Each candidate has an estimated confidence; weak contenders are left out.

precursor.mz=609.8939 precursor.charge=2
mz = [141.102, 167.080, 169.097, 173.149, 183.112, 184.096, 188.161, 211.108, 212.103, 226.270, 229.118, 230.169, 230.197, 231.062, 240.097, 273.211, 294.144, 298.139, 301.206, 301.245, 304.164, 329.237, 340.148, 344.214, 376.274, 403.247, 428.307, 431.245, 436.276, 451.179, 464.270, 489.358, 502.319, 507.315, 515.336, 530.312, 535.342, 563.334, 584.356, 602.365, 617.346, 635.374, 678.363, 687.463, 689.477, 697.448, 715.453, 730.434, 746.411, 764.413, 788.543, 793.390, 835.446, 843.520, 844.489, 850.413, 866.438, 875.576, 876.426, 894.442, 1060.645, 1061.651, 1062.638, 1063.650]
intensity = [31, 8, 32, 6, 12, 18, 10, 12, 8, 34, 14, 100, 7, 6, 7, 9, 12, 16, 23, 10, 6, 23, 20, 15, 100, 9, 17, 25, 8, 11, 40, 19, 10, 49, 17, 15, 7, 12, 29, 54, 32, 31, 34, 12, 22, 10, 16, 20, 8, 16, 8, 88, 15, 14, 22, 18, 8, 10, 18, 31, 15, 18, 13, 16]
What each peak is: cleaved tag = 230.17, y1 = 376.27, b4 = 617.35, b2 = 431.25, y4 = 689.48, b5 = 730.43, y2 = 489.36, b3 = 530.31, b1 = 344.21, b6 = 843.52, a3 = 502.32, y6 = 875.58, a2 = 403.25, y5 = 788.54
Suggested sequence: [TMT6plex]-NSVSIIK[TMT6plex], 0.50 or [TMT6plex]-NSVSLLK[TMT6plex], 0.50
Leucine and isoleucine cannot be told apart here.

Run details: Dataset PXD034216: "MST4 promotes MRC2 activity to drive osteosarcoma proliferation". Species sampled: Homo sapiens. Experimental condition: strain: SaOS-2; material: osteosarcoma cells; tmt mix: MST4 overexpression and empty vector control, three replicates each. Cleaved with trypsin. Recorded with HCD fragmentation (instrument: Orbitrap Fusion).